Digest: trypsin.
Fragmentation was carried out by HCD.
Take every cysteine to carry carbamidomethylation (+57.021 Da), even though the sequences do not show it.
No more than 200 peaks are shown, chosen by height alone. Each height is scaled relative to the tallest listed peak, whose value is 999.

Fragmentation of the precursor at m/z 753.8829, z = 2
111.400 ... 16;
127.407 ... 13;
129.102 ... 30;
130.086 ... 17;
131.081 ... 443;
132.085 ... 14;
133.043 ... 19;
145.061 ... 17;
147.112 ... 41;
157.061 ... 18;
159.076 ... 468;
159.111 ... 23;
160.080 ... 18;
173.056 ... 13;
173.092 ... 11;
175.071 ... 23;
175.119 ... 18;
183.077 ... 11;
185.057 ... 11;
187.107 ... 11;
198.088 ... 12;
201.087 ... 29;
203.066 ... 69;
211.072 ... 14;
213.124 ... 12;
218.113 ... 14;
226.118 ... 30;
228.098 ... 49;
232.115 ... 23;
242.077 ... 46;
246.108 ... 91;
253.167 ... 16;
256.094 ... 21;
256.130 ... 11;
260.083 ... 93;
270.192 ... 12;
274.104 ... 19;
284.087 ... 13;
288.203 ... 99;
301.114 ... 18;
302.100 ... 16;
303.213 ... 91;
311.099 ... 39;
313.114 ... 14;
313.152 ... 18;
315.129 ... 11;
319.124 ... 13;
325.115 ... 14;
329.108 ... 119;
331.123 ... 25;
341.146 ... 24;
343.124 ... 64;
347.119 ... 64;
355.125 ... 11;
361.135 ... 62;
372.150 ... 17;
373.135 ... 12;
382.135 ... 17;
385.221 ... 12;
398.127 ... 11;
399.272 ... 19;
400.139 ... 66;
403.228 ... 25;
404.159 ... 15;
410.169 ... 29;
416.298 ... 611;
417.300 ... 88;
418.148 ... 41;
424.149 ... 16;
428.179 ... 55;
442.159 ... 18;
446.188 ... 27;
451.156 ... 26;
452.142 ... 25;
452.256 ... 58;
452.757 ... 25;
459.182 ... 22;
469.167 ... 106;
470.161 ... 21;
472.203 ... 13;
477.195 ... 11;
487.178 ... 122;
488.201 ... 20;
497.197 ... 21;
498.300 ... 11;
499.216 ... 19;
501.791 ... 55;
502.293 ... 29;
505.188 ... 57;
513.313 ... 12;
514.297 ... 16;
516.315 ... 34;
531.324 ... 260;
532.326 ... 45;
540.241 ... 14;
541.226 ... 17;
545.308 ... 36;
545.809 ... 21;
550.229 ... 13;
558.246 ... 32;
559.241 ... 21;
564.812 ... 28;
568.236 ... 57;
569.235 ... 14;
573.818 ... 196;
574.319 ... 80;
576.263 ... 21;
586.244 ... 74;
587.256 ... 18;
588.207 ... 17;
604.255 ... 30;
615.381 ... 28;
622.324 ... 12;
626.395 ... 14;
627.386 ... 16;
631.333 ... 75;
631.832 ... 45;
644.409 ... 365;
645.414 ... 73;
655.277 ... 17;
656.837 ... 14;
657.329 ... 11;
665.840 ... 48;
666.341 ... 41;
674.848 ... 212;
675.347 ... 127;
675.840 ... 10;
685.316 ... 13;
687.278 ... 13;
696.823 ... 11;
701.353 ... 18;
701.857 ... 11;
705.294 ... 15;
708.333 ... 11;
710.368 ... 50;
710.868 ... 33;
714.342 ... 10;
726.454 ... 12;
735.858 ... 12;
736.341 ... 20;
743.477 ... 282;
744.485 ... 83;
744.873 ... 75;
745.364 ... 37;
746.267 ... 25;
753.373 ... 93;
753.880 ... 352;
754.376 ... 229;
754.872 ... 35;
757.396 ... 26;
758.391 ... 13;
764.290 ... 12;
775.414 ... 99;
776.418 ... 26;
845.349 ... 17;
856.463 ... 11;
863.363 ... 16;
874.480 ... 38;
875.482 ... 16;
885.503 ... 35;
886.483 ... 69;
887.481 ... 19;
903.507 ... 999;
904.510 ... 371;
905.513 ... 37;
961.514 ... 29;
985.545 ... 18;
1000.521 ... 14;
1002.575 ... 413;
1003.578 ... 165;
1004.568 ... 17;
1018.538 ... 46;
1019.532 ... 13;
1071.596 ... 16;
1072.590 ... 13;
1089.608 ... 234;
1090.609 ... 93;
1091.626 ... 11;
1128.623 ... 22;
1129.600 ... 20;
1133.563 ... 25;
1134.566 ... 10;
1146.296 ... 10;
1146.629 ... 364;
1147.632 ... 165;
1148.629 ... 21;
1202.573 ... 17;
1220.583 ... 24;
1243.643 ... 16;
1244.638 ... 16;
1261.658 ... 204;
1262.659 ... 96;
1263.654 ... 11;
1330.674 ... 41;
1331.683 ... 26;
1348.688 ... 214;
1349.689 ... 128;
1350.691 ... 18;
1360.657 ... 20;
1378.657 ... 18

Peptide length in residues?
Its length is 14 residues.

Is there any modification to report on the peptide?
No, none to report.

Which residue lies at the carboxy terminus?
Lysine, K.

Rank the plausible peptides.
SASDGSVCVLDLRK [very strong]

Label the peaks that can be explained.
129.102 y1-H2O; 130.086 y1-NH3; 131.081 a2; 132.085 a2 M+1; 133.043 C(cam) immonium; 145.061 internal GS; 147.112 y1; 159.076 b2; 159.111 internal SV-CO; 160.080 b2 M+1; 173.056 internal DG; 175.071 internal SD-CO; 185.057 internal SD-H2O; 187.107 internal SV; 203.066 internal SD; 218.113 a3; 228.098 b3-H2O; 246.108 b3; 256.094 internal ASD-H2O; 270.192 internal LR; 274.104 internal ASD; 303.213 y2; 331.123 internal ASDG; 343.124 b4-H2O; 347.119 internal SDGS; 361.135 b4; 385.221 internal DLR; 399.272 y3-NH3; 404.159 internal GSVC; 416.298 y3; 417.300 y3 M+1; 452.256 y7(2+); 452.757 y7(2+) M+1; 477.195 a6; 487.178 b6-H2O; 498.300 internal LDLR; 501.791 y8(2+); 502.293 y8(2+) M+1; 505.188 b6; 513.313 y4-H2O; 514.297 y4-NH3; 531.324 y4; 532.326 y4 M+1; 545.308 y9(2+); 545.809 y9(2+) M+1; 564.812 y10-H2O(2+); 573.818 y10(2+); 574.319 y10(2+) M+1; 576.263 a7; 586.244 b7-H2O; 604.255 b7; 622.324 y11-H2O(2+); 626.395 y5-H2O; 627.386 y5-NH3; 631.333 y11(2+); 631.832 y11(2+) M+1; 644.409 y5; 645.414 y5 M+1; 665.840 y12-H2O(2+); 666.341 y12-H2O(2+) M+1; 674.848 y12(2+); 675.347 y12(2+) M+1; 710.368 y13(2+); 710.868 y13(2+) M+1; 726.454 y6-NH3; 743.477 y6; 744.485 y6 M+1; 744.873 prec-H2O(2+); 745.364 prec-NH3(2+); 753.880 prec(2+); 754.376 prec(2+) M+1; 754.872 prec(2+) M+2; 764.290 b8; 845.349 b9-H2O; 863.363 b9; 885.503 y7-H2O; 886.483 y7-NH3; 887.481 y7-NH3 M+1; 903.507 y7; 904.510 y7 M+1; 905.513 y7 M+2; 985.545 y8-NH3; 1002.575 y8; 1003.578 y8 M+1; 1071.596 y9-H2O; 1072.590 y9-H2O M+1; 1089.608 y9; 1090.609 y9 M+1; 1128.623 y10-H2O; 1129.600 y10-NH3; 1146.629 y10; 1147.632 y10 M+1; 1148.629 y10 M+2; 1243.643 y11-H2O; 1244.638 y11-NH3; 1261.658 y11; 1262.659 y11 M+1; 1263.654 y11 M+2; 1330.674 y12-H2O; 1331.683 y12-H2O M+1; 1348.688 y12; 1349.689 y12 M+1; 1350.691 y12 M+2; 1360.657 b13

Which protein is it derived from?
F-box-like/WD repeat-containing protein TBL1X (Tbl1x, Q9QXE7), residues 514 to 527 (not unique: other genes encoding it, 1).